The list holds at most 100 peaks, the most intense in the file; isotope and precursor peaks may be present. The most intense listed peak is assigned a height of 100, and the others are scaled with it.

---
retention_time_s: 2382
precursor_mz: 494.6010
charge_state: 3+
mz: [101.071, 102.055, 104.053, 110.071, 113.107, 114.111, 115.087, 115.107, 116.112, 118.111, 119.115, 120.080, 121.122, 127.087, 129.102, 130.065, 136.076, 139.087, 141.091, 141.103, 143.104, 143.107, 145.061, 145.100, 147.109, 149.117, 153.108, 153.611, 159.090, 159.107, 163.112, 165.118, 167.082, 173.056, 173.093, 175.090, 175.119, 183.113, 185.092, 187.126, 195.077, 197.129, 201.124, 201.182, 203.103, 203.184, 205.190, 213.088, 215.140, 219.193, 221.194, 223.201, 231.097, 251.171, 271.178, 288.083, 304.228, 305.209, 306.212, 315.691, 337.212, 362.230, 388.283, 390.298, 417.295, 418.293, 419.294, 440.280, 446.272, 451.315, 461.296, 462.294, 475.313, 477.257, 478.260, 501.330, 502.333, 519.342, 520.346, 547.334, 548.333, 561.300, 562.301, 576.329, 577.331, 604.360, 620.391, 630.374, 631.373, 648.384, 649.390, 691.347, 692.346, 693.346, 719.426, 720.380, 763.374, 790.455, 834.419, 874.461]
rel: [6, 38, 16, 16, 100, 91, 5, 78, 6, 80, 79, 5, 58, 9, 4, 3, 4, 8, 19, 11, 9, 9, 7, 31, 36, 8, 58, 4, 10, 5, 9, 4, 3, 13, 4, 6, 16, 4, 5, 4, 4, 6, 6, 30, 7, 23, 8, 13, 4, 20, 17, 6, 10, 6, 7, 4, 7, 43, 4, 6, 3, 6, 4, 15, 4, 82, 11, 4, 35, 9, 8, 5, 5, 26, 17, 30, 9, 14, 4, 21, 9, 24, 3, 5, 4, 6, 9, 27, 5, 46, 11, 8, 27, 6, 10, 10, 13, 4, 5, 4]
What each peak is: {"175.12": "y1 +R", "446.27": "y4 +GTL", "561.30": "y5 +D", "692.35": "y6 +M", "763.37": "y7 +A", "834.42": "y8 +A", "418.29": "b1 +[iTRAQ8plex]-I", "547.33": "b2 +E", "648.38": "b3 +T", "719.43": "b4 +A", "790.46": "b5 +A", "271.18": "y2-NH3", "630.37": "b3-H2O", "390.30": "a1", "519.34": "a2", "620.39": "a3", "102.06": "imm. E", "104.05": "imm. M", "113.11": "tag reporter", "114.11": "tag reporter", "115.11": "tag reporter", "116.11": "tag reporter", "118.11": "tag reporter", "119.12": "tag reporter", "121.12": "tag reporter", "419.29": "b1+i", "520.35": "a2+i", "548.33": "b2+i", "562.30": "y5+i", "631.37": "b3-H2O+i", "649.39": "b3+i", "693.35": "y6+i"}
Best hit: [iTRAQ8plex]-IETAAMDGTLR
Estimated confidence: near certain, 99%
PTMs: an iTRAQ 8-plex tag on the N-terminus
Precursor mass error: -3.4 ppm
Intensity explained: 57%
Bond coverage: 8 of 10
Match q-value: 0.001
Observed mass: 1480.781 Da
Order not fixed by the main ion series: G8-L10

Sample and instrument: Sample organism: Capra hircus. Sample conditions: strain: Anhui white goat; material: ovary; itraq mix: prepubertal and pubertal ovaries. Proteins were subjected to digestion with trypsin. Run on Q Exactive HF.